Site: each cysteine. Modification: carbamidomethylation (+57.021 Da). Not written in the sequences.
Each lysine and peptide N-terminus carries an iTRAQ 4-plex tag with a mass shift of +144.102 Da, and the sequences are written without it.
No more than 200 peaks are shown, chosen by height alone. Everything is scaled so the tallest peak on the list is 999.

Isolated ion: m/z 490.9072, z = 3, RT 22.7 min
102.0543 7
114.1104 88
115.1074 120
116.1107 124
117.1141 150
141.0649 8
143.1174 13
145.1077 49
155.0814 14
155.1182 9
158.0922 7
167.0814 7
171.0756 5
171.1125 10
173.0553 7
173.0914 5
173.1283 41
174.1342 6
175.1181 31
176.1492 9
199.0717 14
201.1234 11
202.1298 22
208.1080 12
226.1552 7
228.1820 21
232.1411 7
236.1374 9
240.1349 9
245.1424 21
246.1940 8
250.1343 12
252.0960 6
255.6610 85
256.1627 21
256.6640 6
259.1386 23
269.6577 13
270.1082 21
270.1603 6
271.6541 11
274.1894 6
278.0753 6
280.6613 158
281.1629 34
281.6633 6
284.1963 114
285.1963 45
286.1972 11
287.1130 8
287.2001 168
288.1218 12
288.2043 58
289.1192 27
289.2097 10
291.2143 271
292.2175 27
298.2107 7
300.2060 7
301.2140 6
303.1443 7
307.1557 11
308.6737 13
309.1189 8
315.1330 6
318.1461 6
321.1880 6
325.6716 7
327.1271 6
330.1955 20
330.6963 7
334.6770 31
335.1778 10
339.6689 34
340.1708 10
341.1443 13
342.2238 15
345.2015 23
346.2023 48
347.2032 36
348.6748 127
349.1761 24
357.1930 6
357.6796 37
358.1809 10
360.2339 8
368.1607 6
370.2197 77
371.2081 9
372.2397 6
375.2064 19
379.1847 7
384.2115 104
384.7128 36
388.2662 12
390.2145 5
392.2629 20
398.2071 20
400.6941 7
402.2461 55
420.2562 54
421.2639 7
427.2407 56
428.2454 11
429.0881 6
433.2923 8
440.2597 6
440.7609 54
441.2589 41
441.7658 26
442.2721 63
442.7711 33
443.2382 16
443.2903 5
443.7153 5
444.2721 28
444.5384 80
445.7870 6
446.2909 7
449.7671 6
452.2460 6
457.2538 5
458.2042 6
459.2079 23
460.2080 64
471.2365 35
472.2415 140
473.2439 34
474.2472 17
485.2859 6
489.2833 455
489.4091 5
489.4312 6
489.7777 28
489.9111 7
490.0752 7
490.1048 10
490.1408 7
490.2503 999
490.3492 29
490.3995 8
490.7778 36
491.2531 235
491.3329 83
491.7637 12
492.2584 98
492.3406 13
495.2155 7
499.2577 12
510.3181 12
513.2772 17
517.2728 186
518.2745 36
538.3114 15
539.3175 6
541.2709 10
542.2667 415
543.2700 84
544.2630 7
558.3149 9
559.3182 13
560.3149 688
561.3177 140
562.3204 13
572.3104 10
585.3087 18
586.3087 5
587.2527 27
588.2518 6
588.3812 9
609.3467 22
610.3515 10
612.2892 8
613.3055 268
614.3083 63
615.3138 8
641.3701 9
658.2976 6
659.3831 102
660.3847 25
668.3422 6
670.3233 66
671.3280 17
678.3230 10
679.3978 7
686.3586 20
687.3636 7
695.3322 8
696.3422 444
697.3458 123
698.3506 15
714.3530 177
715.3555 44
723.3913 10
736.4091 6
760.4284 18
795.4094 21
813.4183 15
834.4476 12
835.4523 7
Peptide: GPAGDATVAS[Phospho]EK (prob. 99%)
Monoisotopic mass: 1469.7007 Da
Intensity explained: 52%
Stretches of unproven order: P2-A3
Labelled peaks: y4-H3PO4 = 560.3149, y3-H3PO4 = 489.2833, b7-H2O = 696.3422, b5 = 542.2667, y1 = 291.2143, b6 = 613.3055, b7 = 714.3530, y4-H3PO4^2 = 280.6613, reporter ion = 117.1141, y4-H3PO4 13C = 561.3177, reporter ion = 116.1107, b7-H2O 13C = 697.3458, reporter ion = 115.1074, y5-H3PO4 = 659.3831, reporter ion = 114.1104, b5 13C = 543.2700, b3 = 370.2197, b6 13C = 614.3083, b4 = 427.2407, y2-H2O = 402.2461, y2 = 420.2562, tag ion = 145.1077, b7 13C = 715.3555, int TV-CO = 173.1283, y4-H3PO4^2 13C = 281.1629, y3 = 587.2527, y1 13C = 292.2175, y5-H3PO4 13C = 660.3847, b1 = 202.1298, y3-H3PO4^2 = 245.1424, b8-H2O = 795.4094, a7 = 686.3586, y5-H3PO4^2 = 330.1955, y6-H3PO4 = 760.4284, a6 = 585.3087, b8 = 813.4183, b7-H2O 13C2 = 698.3506, a3 = 342.2238, int AT-H2O = 155.0814, y4-H3PO4 13C2 = 562.3204, int VA-CO = 143.1174, int PAGD = 341.1443, int TV = 201.1234, b4 13C = 428.2454, int VA = 171.1125, b6 13C2 = 615.3138, y5^2 = 379.1847, y2 13C = 421.2639, int GD = 173.0553, a7 13C = 687.3636, y5-H3PO4^2 13C = 330.6963, Imm-E = 102.0543, y4-H3PO4^2 13C2 = 281.6633, y4 = 658.2976, y1-NH3 = 274.1894, a1 = 174.1342, y3 13C = 588.2518, a6 13C = 586.3087, int AT = 173.0914

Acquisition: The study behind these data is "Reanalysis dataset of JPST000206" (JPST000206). Species sampled: Homo sapiens. Recorded for this sample: strain: HCT116; material: cells; extract: IMAC phosphopeptide enrichment; itraq mix: metastatic clone (116, 117) and non-metastatic parent clone (114, 115). Cleavage enzyme: trypsin. The data come from LTQ Orbitrap Velos.